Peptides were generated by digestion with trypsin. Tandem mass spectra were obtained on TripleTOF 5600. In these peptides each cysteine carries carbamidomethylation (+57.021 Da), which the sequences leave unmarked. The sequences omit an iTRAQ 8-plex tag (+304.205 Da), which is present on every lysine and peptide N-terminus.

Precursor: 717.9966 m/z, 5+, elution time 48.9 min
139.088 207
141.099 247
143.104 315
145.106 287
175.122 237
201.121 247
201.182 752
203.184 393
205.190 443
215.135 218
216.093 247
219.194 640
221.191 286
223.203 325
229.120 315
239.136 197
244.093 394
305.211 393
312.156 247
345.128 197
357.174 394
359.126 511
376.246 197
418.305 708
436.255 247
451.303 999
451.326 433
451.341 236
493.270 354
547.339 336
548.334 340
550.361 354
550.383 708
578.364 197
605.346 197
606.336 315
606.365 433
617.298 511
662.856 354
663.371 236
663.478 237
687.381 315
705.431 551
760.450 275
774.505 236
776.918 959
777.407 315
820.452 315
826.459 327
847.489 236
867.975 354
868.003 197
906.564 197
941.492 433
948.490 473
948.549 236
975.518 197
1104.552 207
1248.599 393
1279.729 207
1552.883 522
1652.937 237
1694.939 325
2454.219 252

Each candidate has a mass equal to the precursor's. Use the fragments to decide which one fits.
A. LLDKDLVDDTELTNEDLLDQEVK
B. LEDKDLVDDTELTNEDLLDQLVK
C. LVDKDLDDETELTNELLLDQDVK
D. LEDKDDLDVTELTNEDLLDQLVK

LEDKDDLDVTELTNEDLLDQLVK, listed as D. How many b and y ions does each candidate match? 3 for A, 11 for B, 5 for C and 13 for D.

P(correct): 0.99
Annotated peaks:
cleaved tag 305.211
int. LDQ 357.174
b1 418.305
y1 451.326
b2 547.339
y2 550.383
b5++ 605.346
b6++ 662.856
y3 663.478
y4-NH3 774.505
b8++ 776.918
b9++ 826.459
b10-H2O++ 867.975
y5 906.564
b11++ 941.492
y20+++ 975.518
b16 2454.219